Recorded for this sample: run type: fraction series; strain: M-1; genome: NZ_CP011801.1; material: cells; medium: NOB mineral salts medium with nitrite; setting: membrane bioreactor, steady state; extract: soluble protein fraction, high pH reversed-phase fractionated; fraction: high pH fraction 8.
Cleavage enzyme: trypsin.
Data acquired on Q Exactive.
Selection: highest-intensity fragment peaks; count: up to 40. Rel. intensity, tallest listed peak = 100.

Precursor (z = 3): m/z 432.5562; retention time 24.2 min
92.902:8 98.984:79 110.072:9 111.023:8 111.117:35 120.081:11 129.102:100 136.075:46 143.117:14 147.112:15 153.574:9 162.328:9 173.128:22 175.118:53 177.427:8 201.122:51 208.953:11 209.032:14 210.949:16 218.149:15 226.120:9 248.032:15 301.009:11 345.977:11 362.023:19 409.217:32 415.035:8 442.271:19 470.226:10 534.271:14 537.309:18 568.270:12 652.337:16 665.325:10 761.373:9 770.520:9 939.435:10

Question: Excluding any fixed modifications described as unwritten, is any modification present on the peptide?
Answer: No modifications to list.

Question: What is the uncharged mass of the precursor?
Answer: Neutral mass: 1294.647 Da; formula: (m/z − 1.00728) × 3.

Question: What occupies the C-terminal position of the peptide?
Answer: Arginine, i.e. R.

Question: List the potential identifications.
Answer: DLKDATDKYAR [99%]

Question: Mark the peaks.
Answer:
- y1, 175.118
- a2, 201.122
- Imm-Y, 136.075
- y3, 409.217
- y4, 537.309
- y5, 652.337
- y9++, 534.271
- y8, 939.435
- y8++, 470.226